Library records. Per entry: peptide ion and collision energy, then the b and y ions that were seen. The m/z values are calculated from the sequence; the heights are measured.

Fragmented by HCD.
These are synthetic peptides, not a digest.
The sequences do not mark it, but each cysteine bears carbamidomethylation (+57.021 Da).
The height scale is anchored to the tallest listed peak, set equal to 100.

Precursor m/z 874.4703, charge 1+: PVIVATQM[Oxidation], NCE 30
197.128 (42)[b2] 294.112 (24)[y2] 310.213 (100)[b3] 395.159 (25)[y3] 409.281 (44)[b4] 466.197 (15)[y4] 480.318 (34)[b5] 581.366 (12)[b6]

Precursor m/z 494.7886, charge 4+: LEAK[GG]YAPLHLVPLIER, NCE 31
175.119 (19)[y1] 209.126 (4)[y3++] 243.134 (40)[b2] 278.658 (5)[b4++] 304.162 (34)[y2] 314.195 (35)[y5++] 360.190 (2)[b5++] 379.873 (2)[b9+++] 395.708 (7)[b6++] 417.246 (88)[y3]
417.568 (2)[b10+++] 444.235 (2)[b7++] 488.801 (40)[y8++] 530.330 (24)[y4] 545.343 (6)[y9++] 554.995 (2)[y13+++] 556.309 (9)[b4] 558.331 (1)[b14+++] 569.306 (31)[b9++] 578.674 (5)[y14+++]
593.869 (50)[y10++] 621.688 (4)[y15+++] 625.848 (31)[b10++] 627.382 (100)[y5] 629.388 (25)[y11++] 675.382 (35)[b11++] 710.919 (17)[y12++] 719.372 (7)[b5] 723.909 (4)[b12++] 726.451 (27)[y6]
780.451 (3)[b13++] 790.409 (7)[b6] 839.535 (24)[y7] 976.594 (8)[y8] 1000.546 (4)[b8] 1089.678 (1)[y9] 1137.605 (1)[b9]

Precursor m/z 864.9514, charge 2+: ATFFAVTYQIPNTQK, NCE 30
147.113 (3)[y1] 173.092 (2)[b2] 275.171 (3)[y2] 320.160 (7)[b3] 376.219 (5)[y3] 467.229 (11)[b4] 490.262 (4)[y4] 538.266 (10)[b5] 587.315 (100)[y5] 637.334 (5)[b6]
700.399 (18)[y6] 738.382 (3)[b7] 828.457 (11)[y7] 991.521 (23)[y8] 1029.504 (2)[b9] 1092.568 (44)[y9] 1142.588 (2)[b10] 1191.637 (22)[y10] 1262.674 (15)[y11] 1409.742 (4)[y12]